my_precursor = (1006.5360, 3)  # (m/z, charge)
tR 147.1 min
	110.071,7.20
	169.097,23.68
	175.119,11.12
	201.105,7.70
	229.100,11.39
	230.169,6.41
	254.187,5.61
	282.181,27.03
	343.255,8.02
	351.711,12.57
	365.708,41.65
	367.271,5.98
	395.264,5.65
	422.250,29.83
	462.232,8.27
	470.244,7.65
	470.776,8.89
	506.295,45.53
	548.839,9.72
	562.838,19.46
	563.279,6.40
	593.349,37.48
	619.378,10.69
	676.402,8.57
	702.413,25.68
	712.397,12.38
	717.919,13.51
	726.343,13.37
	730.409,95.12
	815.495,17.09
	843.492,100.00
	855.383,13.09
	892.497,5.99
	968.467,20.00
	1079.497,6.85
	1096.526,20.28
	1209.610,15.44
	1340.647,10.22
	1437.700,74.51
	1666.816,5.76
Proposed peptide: (+229.16)-LYSHIPALLNTQPMLQLEYTATDR
Confidence: very strong, 99%
Alternative assignments: none close
Modifications: a TMT 6/10/11-plex tag on the N-terminus
Elemental formula: C133[13C]4H218N33[15N]O40S
Calculated mass: 3016.5895 Da
Matched intensity: 95%
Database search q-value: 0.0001
Protein match: Fatty acid synthase (FASN, A0ABI7YDG3)
Taxon: Felis catus
Order taken from the database: Y2-S3, T11-Q12, A21-D23
Assignments: 110.071 [H immonium], 169.097 [internal-PA], 175.119 [y1], 201.105 [internal-PM-CO], 229.100 [internal-PM], 230.169 [intact tag], 282.181 [internal-IPA], 343.255 [b1], 365.708 [b4^2+], 395.264 [internal-IPAL], 422.250 [b5^2+], 462.232 [y4], 470.244 [internal-QPML], 470.776 [b6^2+], 506.295 [b7^2+], 562.838 [b8^2+], 563.279 [y5], 593.349 [b3], 619.378 [b9^2+], 676.402 [b10^2+], 702.413 [a4], 712.397 [b4-H2O], 717.919 [b11-H2O^2+], 726.343 [y6], 730.409 [b4], 815.495 [a5], 843.492 [b5], 855.383 [y7], 968.467 [y8], 1079.497 [y9-NH3], 1096.526 [y9], 1209.610 [y10], 1340.647 [y11], 1437.700 [y12], 1666.816 [y14]

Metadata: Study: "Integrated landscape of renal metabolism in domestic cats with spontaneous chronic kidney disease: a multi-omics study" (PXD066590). The sample material stems from Felis catus. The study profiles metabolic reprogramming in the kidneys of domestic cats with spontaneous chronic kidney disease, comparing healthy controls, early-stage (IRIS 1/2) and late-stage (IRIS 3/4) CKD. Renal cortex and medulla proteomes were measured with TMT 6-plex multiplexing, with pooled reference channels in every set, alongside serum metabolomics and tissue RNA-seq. Sample details: material: kidney medulla. The proteins underwent trypsin digestion. The measurements were made on Orbitrap Fusion Lumos.